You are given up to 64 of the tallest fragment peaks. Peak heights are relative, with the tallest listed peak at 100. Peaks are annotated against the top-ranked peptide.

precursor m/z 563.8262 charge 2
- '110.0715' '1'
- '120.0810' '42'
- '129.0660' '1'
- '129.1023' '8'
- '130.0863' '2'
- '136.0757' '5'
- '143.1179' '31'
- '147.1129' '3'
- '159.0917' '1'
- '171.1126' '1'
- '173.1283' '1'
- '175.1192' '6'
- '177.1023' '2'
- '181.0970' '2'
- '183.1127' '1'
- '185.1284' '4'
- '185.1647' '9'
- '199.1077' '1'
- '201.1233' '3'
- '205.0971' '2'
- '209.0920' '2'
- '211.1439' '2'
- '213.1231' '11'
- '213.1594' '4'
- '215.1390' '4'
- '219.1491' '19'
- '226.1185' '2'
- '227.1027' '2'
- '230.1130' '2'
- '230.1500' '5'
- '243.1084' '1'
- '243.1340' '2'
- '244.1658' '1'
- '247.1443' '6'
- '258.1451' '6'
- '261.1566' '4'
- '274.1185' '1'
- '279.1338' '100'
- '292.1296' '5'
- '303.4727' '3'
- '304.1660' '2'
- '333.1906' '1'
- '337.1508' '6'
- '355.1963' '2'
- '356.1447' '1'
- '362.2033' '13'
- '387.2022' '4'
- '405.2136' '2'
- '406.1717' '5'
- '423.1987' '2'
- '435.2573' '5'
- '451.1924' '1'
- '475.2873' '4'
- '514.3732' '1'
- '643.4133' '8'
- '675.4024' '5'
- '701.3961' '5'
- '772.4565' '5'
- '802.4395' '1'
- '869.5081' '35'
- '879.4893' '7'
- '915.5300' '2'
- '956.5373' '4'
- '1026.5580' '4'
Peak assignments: y1 at 175.1192, y4 at 514.3732, y5 at 643.4133, y6 at 772.4565, y7 at 869.5081, y7 2+ at 435.2573, y8 at 956.5373, b1 at 171.1126, b2 at 258.1451, b3 at 355.1963, a1 at 143.1179, a2 at 230.1500, int. PEE at 356.1447
Leading candidate: [Carbamidomethyl]-LSPEELLLR
Match probability: 0.85
Alternatives: none found
Formula: C50H87N13O16 | Bonds covered: 6 of 8 | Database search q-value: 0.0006 | Order taken from the database: none

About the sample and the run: The material is from Homo sapiens. Sample conditions: material: sputum. Protease used: trypsin. Recorded on Q Exactive HF.